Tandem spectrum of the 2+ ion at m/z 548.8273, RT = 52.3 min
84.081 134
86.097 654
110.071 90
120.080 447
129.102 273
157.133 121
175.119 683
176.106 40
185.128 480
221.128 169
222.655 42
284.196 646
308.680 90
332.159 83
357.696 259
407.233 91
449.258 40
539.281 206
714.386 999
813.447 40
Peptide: ALVVPDKAQR
Confidence: strong
Calculated monoisotopic mass: 1095.6400 Da; Precursor mass error: +0.0 ppm; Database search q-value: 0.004; Protein's organism: Pseudomonas putida; Precursor neutral mass: 1095.640 Da; Residues the ladder does not order: A1-L2, P5-Q9
Assignments: y6 at 714.386, y1 at 175.119, immonium L/I at 86.097, b3 at 284.196, b2 at 185.128, y6^2 at 357.696, immonium K-NH3 at 84.081, a2 at 157.133, y7^2 at 407.233, y7 at 813.447

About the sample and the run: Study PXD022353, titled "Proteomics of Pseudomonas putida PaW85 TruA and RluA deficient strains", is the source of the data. Organism(s): Pseudomonas putida KT2440. Conditions of this sample: strain: PaW85 (KT2440 isogenic); material: whole cells; genotype: wild type; medium: M9 glucose + casamino acids; time: mid-log phase. Enzyme: trypsin. Acquisition was done on LTQ Orbitrap XL.